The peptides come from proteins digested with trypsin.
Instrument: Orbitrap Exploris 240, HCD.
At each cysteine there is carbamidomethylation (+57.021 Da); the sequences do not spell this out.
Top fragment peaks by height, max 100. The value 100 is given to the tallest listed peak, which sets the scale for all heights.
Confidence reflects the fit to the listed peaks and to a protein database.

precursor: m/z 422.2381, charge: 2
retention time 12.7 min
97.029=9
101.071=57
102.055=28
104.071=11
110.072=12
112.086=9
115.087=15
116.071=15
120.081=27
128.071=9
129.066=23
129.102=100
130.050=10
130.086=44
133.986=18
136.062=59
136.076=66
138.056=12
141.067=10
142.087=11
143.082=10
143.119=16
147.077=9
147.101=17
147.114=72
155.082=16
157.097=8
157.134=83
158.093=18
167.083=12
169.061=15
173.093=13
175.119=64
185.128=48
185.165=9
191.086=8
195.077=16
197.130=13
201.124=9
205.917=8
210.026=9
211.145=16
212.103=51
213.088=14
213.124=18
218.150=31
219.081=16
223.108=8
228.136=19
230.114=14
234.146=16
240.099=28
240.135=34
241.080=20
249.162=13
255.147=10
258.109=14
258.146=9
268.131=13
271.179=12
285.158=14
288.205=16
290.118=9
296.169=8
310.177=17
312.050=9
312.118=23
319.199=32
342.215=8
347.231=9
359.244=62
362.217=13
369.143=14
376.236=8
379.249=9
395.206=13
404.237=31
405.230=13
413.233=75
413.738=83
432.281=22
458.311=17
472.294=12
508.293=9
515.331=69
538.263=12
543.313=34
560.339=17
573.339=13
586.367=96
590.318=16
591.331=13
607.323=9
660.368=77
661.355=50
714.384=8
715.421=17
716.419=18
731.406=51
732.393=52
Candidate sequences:
1) QEAGVALR 99%
Formula: C35H62N12O12 | Monoisotopic mass: 842.4610 Da | Explained intensity: 28% | Backbone bonds with an ion: 7 of 7 | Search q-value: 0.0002 | Measured neutral mass: 842.462 Da | Order not shown by the fragments: none
Matched peaks: 175.119: y1; 288.205: y2; 359.244: y3; 458.311: y4; 515.331: y5; 586.367: y6; 715.421: y7; 258.109: b2; 158.093: y1-NH3; 271.179: y2-NH3; 342.215: y3-NH3; 240.099: b2-H2O; 241.080: b2-NH3; 312.118: b3-NH3; 369.143: b4-NH3; 538.263: b6-H2O; 101.071: a1; 230.114: a2; 413.233: precursor-H2O++; 228.136: internal-AGV; 102.055: immonium E; 112.086: immonium R-NH3